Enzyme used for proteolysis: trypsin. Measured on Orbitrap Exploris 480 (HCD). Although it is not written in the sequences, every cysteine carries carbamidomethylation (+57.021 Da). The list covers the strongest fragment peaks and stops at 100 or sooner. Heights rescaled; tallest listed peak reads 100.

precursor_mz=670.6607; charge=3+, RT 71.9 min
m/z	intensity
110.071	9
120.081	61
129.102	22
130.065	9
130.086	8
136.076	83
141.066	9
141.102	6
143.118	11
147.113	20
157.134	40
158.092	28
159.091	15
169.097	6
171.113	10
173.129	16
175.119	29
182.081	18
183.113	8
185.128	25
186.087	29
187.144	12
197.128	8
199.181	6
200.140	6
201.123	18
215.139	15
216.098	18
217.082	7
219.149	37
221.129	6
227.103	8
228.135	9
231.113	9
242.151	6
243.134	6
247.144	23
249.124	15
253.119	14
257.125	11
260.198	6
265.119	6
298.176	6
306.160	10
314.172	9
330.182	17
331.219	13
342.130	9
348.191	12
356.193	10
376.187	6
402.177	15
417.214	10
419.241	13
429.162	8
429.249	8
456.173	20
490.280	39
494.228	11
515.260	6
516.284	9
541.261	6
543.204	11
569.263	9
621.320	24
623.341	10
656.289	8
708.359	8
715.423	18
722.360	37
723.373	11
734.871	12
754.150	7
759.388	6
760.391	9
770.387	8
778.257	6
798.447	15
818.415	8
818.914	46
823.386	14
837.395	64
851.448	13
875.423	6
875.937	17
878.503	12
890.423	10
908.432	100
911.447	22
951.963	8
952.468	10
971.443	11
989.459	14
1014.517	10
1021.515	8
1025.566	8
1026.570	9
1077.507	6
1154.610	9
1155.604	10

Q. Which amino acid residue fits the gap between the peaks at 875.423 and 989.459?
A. The difference is 114.036, which corresponds to asparagine (N), residue mass 114.043.

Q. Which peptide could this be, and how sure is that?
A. VFTVSPEDNIADTMALMR [high]

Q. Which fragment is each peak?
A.
908.432  y8
837.395  y7
120.081  immonium F
490.280  y4
219.149  a2
722.360  y6
175.119  y1
158.092  y1-NH3
621.320  y5
247.144  b2
456.173  internal PEDN
330.182  b3-H2O
989.459  b9
823.386  y15-NH3^2
419.241  y3
348.191  b3
971.443  b9-H2O
890.423  y8-H2O
417.214  internal TMAL
306.160  y2
516.284  b5-H2O
760.391  b7
342.130  internal PED
429.162  internal SPED
1021.515  y9
429.249  b4-H2O
875.423  b8

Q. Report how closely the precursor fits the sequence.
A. Theoretical m/z = 670.6605, thus error = +0.2 ppm.